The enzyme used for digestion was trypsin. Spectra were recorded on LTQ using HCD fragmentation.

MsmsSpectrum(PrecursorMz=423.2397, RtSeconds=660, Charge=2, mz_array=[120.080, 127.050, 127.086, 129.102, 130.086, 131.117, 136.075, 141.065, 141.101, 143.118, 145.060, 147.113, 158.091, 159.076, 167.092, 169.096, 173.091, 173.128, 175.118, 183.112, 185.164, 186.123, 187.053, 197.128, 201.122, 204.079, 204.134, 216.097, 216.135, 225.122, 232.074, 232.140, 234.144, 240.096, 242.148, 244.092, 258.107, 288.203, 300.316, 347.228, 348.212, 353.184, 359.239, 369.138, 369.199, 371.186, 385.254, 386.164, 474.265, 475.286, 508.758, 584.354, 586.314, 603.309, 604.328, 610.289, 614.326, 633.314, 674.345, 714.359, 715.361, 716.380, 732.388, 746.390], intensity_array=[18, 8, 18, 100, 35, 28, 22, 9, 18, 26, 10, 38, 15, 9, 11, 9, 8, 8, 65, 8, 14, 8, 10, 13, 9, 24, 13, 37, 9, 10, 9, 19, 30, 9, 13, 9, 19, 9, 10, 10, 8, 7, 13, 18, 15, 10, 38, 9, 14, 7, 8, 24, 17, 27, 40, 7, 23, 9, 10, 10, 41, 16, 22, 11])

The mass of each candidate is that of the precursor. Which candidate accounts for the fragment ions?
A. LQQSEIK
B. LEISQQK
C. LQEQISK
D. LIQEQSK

C
Series b and y, matched ions: 4 for A, 2 for B, 7 for C and 3 for D.

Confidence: 98%
What each peak is: 129.102 is y1-H2O+; 715.361 is y6-NH3+; 604.328 is y5+; 147.113 is y1+; 130.086 is y1-NH3+; 234.144 is y2+; 732.388 is y6+; 586.314 is y5-H2O+; 242.148 is b2+; 347.228 is y3+; 225.122 is b2-NH3+; 216.135 is y2-H2O+; 386.164 is int(QEQ); 353.184 is b3-H2O+; 475.286 is y4+